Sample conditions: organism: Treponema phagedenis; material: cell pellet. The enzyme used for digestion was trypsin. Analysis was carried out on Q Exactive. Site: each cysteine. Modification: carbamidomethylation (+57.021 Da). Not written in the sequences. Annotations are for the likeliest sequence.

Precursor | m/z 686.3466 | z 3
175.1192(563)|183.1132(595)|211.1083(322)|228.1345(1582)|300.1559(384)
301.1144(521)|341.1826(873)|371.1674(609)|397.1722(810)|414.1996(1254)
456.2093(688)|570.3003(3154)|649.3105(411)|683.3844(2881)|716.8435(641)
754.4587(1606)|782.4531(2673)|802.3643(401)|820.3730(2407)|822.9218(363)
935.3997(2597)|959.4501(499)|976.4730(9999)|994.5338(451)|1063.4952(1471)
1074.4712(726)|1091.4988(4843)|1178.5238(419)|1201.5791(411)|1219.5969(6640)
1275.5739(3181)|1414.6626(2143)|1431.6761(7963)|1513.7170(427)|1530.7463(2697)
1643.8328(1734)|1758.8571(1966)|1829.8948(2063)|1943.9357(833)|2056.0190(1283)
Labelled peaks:
- 175.1192: y1
- 211.1083: b2-NH3
- 228.1345: b2
- 300.1559: ADI internal
- 301.1144: NAD internal
- 341.1826: PDK internal
- 397.1722: b4-NH3
- 414.1996: b4
- 456.2093: PDKN(deam) internal
- 959.4501: y8-NH3
- 976.4730: y8
- 1074.4712: y9-NH3
- 1091.4988: y9
- 1201.5791: y10-H2O
- 1219.5969: y10
- 1414.6626: y12-NH3
- 1431.6761: y12
- 1513.7170: y13-NH3
- 1530.7463: y13
- 1643.8328: y14
- 1758.8571: y15
- 1829.8948: y16
- 1943.9357: y17
ID: LNADIVPDKN(deam)GNMTQNRR, almost certain, 98%
Molecular formula: C83H141N29O30S
Theoretical neutral mass: 2056.0120 Da
Precursor error: +2.9 ppm
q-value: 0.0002
From protein: Flagellar filament outer layer protein (flaA, A0A0B7GZY3)
Protein positions: 32-49
Stretches of unproven order: P7-D8, G11-R17